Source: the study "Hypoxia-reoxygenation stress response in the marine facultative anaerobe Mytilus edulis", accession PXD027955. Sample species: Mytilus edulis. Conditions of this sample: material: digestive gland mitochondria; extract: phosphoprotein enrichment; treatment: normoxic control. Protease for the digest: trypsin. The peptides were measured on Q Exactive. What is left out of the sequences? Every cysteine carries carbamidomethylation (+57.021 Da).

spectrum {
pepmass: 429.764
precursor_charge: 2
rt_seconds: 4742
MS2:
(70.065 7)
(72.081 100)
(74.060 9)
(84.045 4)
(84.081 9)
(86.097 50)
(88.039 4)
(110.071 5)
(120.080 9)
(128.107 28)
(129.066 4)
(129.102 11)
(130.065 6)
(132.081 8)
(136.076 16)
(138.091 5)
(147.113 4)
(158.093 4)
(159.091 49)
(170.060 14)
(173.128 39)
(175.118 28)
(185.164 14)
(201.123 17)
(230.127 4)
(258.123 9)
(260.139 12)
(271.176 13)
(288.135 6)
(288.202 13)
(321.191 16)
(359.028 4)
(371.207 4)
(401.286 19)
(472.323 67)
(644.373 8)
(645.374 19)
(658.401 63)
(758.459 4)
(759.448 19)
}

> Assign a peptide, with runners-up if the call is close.
TVAWLIR
Reliability: high

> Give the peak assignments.
V immonium 72.081; y5 658.401; L/I immonium 86.097; W immonium 159.091; a2 173.128; y1 175.118; y3 401.286; b2 201.123; y5-NH3++ 321.191; y2-NH3 271.176; y2 288.202; a1 74.060; int. AW 258.123; y1-NH3 158.093; int. AWL 371.207; int. AW-CO 230.127

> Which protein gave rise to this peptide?
WDTC1 (MEDL_27444, A0A8S3RV12), residues 949 to 955 (other genes whose proteins hold it: 8).

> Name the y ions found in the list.
y1, y2, y3 and y5.

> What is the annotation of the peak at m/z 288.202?
That's y2 at m/z 288.202, in other words the last 2 residues (IR), charge 1+.

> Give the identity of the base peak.
That peak, m/z 72.081, is V immonium: the immonium ion of valine.